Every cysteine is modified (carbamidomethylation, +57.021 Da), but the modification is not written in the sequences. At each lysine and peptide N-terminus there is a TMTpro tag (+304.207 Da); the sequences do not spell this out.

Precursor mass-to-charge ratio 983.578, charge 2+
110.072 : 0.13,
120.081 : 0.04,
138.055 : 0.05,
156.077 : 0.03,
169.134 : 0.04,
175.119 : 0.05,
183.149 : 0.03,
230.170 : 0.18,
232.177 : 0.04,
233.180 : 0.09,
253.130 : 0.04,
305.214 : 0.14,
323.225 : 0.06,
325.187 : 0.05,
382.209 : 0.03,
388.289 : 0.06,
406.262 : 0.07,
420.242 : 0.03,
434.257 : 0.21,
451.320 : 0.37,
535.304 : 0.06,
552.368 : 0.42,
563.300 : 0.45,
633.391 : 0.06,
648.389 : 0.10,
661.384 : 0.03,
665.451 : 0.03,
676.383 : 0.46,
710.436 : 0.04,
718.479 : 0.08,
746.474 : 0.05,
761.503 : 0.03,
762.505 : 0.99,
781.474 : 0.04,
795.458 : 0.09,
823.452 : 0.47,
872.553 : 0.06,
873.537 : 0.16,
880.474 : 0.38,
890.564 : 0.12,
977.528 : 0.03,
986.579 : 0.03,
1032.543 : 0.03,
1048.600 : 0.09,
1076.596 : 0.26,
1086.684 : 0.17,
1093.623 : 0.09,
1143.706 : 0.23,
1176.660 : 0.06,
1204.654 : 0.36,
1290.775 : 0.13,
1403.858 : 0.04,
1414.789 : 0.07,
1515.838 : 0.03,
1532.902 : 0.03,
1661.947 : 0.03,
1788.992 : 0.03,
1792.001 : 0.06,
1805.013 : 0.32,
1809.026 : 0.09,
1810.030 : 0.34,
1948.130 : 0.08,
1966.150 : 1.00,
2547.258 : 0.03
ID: EEIFGPVQPITK [99%]
Modified residues: only the fixed ones
Chemical formula: C79[13C]14H150N16[15N]4O25
Calculated monoisotopic mass: 1965.1432 Da
Matched intensity: 76%
Backbone bonds with an ion: 11 of 11
Protein: Aldehyde dehydrogenase (ALDH1A3, A0A9F2NAM5)
Position in protein: 411-422
Precursor neutral mass: 1965.141 Da
Residues whose order the peaks leave open: none
Matched peaks:
110.072 : 0.13 = ?,
120.081 : 0.04 = imm. F,
138.055 : 0.05 = ?,
156.077 : 0.03 = ?,
169.134 : 0.04 = ?,
175.119 : 0.05 = ?,
183.149 : 0.03 = ?,
230.170 : 0.18 = ?,
232.177 : 0.04 = ?,
233.180 : 0.09 = ?,
253.130 : 0.04 = ?,
305.214 : 0.14 = intact tag,
323.225 : 0.06 = ?,
325.187 : 0.05 = internal PVQ,
382.209 : 0.03 = internal GPVQ,
388.289 : 0.06 = ?,
406.262 : 0.07 = a1,
420.242 : 0.03 = ?,
434.257 : 0.21 = b1,
451.320 : 0.37 = y1,
535.304 : 0.06 = a2,
552.368 : 0.42 = y2,
563.300 : 0.45 = b2,
633.391 : 0.06 = ?,
648.389 : 0.10 = a3,
661.384 : 0.03 = ?,
665.451 : 0.03 = y3,
676.383 : 0.46 = b3,
710.436 : 0.04 = ?,
718.479 : 0.08 = ?,
746.474 : 0.05 = ?,
761.503 : 0.03 = ?,
762.505 : 0.99 = y4,
781.474 : 0.04 = ?,
795.458 : 0.09 = a4,
823.452 : 0.47 = b4,
872.553 : 0.06 = y5-H2O,
873.537 : 0.16 = y5-NH3,
880.474 : 0.38 = b5,
890.564 : 0.12 = y5,
977.528 : 0.03 = b6,
986.579 : 0.03 = ?,
1032.543 : 0.03 = ?,
1048.600 : 0.09 = a7,
1076.596 : 0.26 = b7,
1086.684 : 0.17 = y7,
1093.623 : 0.09 = ?,
1143.706 : 0.23 = y8,
1176.660 : 0.06 = a8,
1204.654 : 0.36 = b8,
1290.775 : 0.13 = y9,
1403.858 : 0.04 = y10,
1414.789 : 0.07 = b10,
1515.838 : 0.03 = b11,
1532.902 : 0.03 = y11,
1661.947 : 0.03 = ?,
1788.992 : 0.03 = ?,
1792.001 : 0.06 = ?,
1805.013 : 0.32 = ?,
1809.026 : 0.09 = ?,
1810.030 : 0.34 = ?,
1948.130 : 0.08 = ?,
1966.150 : 1.00 = prec,
2547.258 : 0.03 = ?

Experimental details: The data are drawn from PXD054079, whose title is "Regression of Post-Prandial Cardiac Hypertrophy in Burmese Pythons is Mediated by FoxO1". Derived from Python bivittatus. The sample: material: heart ventricle tissue; mixed: pooled feeding timepoints (TMT multiplex). Proteins were subjected to digestion with trypsin. Mass spectrometer: Q Exactive HF-X. Peaks come from MaxQuant's processed lists, in which most multiply charged fragments are given as 1+.